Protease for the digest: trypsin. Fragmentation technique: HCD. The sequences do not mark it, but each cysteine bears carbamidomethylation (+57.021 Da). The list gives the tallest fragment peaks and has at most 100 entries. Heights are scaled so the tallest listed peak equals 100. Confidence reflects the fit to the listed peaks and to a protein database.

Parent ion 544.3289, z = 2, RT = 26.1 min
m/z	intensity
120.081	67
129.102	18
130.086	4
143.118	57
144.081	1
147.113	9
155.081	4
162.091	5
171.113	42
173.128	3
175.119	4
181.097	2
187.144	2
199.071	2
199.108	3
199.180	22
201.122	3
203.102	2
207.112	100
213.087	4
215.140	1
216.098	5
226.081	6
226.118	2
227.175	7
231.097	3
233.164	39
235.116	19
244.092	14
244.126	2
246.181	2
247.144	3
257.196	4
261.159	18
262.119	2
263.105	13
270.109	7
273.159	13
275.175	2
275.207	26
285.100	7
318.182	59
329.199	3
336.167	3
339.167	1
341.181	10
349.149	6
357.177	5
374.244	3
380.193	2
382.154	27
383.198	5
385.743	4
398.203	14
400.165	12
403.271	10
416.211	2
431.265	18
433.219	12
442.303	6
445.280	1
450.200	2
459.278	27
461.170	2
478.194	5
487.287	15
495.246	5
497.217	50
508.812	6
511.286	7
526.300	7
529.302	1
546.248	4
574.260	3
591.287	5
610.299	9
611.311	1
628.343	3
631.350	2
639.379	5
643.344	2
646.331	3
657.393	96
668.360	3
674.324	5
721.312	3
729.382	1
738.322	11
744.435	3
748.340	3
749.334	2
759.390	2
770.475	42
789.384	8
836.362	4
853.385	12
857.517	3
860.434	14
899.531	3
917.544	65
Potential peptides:
1) AVFIIGPDKK [0.99]
Monoisotopic mass: 1086.6437 Da | Intensity explained: 60% | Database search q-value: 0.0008 | Residues whose order the peaks leave open: I5-G6, P7-D8
Peak identities: 147.11 is y1, 275.21 is y2, 487.29 is y4, 657.39 is y6, 329.20 is y6 2+, 770.48 is y7, 385.74 is y7 2+, 917.54 is y8, 459.28 is y8 2+, 508.81 is y9 2+, 171.11 is b2, 318.18 is b3, 431.27 is b4, 129.10 is y1-H2O, 130.09 is y1-NH3, 257.20 is y2-H2O, 526.30 is y5-H2O, 639.38 is y6-H2O, 899.53 is y8-H2O, 143.12 is a2, 403.27 is a4, 155.08 is int(GP), 199.18 is int(II-CO), 213.09 is int(PD), 227.18 is int(II), 233.16 is int(FI-CO), 244.13 is int(DK), 247.14 is int(VF), 261.16 is int(FI), 270.11 is int(GPD), 341.18 is int(PDK), 374.24 is int(FII), 398.20 is int(GPDK), 120.08 is Imm-F
Probable co-eluting peptide: SFNELPHM(ox)P/2 at m/z 544.25, with 263.11 is y2, 349.15 is b3, 400.17 is y3, 478.19 is b4, 497.22 is y4, 610.30 is y5, 853.39 is y7